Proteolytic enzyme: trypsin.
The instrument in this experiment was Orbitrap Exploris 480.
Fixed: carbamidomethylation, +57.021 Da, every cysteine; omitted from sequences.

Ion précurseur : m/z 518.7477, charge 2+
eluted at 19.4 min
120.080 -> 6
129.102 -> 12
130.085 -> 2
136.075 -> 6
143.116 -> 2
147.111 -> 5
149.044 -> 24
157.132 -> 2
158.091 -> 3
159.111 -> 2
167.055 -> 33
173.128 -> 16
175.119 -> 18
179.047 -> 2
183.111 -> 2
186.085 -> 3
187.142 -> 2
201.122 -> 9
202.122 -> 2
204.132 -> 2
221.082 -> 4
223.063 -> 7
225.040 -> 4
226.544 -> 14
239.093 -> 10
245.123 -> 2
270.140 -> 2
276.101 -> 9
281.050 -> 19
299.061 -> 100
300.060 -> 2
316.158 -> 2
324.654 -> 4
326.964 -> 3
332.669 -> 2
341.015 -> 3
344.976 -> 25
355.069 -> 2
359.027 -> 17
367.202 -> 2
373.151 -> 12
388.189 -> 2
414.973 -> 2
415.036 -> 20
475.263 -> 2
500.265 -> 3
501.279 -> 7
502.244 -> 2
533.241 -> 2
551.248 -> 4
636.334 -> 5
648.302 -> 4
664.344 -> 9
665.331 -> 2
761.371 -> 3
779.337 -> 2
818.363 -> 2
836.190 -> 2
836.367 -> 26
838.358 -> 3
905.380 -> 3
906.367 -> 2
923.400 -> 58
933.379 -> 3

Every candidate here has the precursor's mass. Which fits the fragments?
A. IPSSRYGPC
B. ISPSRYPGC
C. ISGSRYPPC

ISGSRYPPC, labeled C. How many b and y ions does each candidate match? 3 for A, 4 for B and 10 for C.

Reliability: 99%
Marked peaks:
ion	m/z
y1	179.047
y2	276.101
y3	373.151
y6	779.337
y7	836.367
y8	923.400
b2	201.122
b5	501.279
b6	664.344
b6^2	332.669
y7-H2O	818.363
y8-H2O	905.380
y8-NH3	906.367
b2-H2O	183.111
a2	173.128
int. SGSR	388.189
immonium Y	136.075